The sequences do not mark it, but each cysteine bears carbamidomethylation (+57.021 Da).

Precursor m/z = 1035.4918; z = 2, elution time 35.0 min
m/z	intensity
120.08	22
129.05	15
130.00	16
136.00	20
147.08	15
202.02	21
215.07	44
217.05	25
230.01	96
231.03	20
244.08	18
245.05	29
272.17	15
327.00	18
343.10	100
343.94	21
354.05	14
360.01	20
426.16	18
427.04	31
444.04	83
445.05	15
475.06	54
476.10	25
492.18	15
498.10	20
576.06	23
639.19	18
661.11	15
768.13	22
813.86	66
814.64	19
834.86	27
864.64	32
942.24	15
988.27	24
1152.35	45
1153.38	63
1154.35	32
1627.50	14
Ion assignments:
- 147.08: y1 +K
- 492.18: y4 +LTM
- 639.19: y5 +F
- 768.13: y6 +E
- 1152.35: y10
- 813.86: y14++
- 864.64: y15++ +T
- 230.01: b2 +ND
- 343.10: b3 +I
- 444.04: b4 +T
- 129.05: y1-H2O
- 130.00: y1-NH3
- 475.06: y4-NH3
- 426.16: b4-H2O
- 427.04: b4-NH3
- 202.02: a2
- 120.08: Imm-F
- 445.05: b4 iso1
Leading candidate: NDITPFDDPSSLEFLTMK
ID confidence: 0.90
Alternative assignments: none
Mods: none
Elemental formula: C92H140N20O32S
Backbone bonds with an ion: 8 of 17
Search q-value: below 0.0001
Order not fixed by the main ion series: N1-D2, P5-D8, P9-L12, L15-M17

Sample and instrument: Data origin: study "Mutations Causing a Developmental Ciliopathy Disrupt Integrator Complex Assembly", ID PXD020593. Species in the dataset: Drosophila melanogaster and Homo sapiens. Sample details: strain: S2. Protein cleavage by trypsin. Acquired on Orbitrap Fusion. Expect fragment mass errors of up to 0.5 m/z.